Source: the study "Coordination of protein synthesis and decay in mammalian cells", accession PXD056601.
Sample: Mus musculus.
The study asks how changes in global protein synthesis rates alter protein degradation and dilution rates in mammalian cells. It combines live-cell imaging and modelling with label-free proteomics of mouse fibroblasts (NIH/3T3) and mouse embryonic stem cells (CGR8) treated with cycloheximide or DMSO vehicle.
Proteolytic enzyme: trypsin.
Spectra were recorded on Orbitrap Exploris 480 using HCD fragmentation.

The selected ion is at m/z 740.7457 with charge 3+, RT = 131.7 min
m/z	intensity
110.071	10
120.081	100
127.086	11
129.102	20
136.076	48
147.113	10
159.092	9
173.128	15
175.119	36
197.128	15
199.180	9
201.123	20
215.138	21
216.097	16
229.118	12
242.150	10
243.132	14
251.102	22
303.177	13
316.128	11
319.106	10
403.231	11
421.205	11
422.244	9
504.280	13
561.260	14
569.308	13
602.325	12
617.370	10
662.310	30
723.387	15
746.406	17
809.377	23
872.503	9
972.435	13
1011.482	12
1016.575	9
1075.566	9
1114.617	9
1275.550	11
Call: QIQPLELNVAELQDLLGQAK
Confidence: tentative
Next best: -
Peak annotations: y1-H2O at 129.102; y1 at 147.113; y2-NH3 at 201.123; b2 at 242.150; y4 at 403.231; y10 at 1114.617
Likely co-fragmented peptide: AMTVWELISSEYFTEEQR, charge 3, m/z 740.35; its peaks: y1 at 175.119; y2 at 303.177; y4 at 561.260; y5 at 662.310; y6 at 809.377; y10 at 1275.550